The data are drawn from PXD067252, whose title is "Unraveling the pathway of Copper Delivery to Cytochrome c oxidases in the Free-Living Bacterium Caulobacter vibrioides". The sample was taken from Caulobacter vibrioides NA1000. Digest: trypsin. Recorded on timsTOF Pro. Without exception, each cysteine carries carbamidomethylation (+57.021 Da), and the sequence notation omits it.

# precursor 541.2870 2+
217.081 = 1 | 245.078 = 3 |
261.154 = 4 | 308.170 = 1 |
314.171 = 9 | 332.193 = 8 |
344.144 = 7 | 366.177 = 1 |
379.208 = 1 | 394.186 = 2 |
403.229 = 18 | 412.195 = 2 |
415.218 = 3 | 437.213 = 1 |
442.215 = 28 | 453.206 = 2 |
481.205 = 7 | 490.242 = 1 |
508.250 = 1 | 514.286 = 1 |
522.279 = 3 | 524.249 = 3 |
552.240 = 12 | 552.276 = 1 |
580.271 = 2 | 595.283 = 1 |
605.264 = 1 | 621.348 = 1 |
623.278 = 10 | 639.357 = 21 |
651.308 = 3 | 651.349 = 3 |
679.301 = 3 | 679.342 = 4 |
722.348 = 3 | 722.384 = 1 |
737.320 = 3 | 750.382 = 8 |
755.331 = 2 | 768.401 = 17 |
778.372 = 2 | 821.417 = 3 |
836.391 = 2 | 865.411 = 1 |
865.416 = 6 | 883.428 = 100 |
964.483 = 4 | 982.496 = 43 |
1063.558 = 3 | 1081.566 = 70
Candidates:
1) VVDEVHAAGGK, probability 0.99
Chemical formula: C46H76N14O16 | Precursor mass error: +2.8 ppm | Intensity explained: 85% | Backbone bonds with an ion: 7 of 10 | Precursor neutral mass: 1080.559 Da
Peak identities:
217.081 = 1 <internal DE-CO> | 245.078 = 3 <internal DE> |
261.154 = 4 <y3+> | 308.170 = 1 <internal VHA> |
314.171 = 9 <b3+> | 332.193 = 8 <y4+> |
344.144 = 7 <internal VDE> | 366.177 = 1 <internal EVH> |
379.208 = 1 <internal VHAA> | 394.186 = 2 <unknown> |
403.229 = 18 <y5+> | 412.195 = 2 <unknown> |
415.218 = 3 <unknown> | 437.213 = 1 <internal EVHA> |
442.215 = 28 <y9++> | 453.206 = 2 <unknown> |
481.205 = 7 <internal DEVH> | 490.242 = 1 <unknown> |
508.250 = 1 <unknown> | 514.286 = 1 <unknown> |
522.279 = 3 <unknown> | 524.249 = 3 <unknown> |
552.240 = 12 <unknown> | 552.276 = 1 <unknown> |
580.271 = 2 <unknown> | 595.283 = 1 <unknown> |
605.264 = 1 <unknown> | 621.348 = 1 <unknown> |
623.278 = 10 <unknown> | 639.357 = 21 <y7+> |
651.308 = 3 <unknown> | 651.349 = 3 <a6+> |
679.301 = 3 <unknown> | 679.342 = 4 <b6+> |
722.348 = 3 <unknown> | 722.384 = 1 <a7+> |
737.320 = 3 <unknown> | 750.382 = 8 <b7+> |
755.331 = 2 <unknown> | 768.401 = 17 <y8+> |
778.372 = 2 <unknown> | 821.417 = 3 <b8+> |
836.391 = 2 <unknown> | 865.411 = 1 <unknown> |
865.416 = 6 <y9-H2O+> | 883.428 = 100 <y9+> |
964.483 = 4 <y10-H2O+> | 982.496 = 43 <y10+> |
1063.558 = 3 <unknown> | 1081.566 = 70 <precursor+>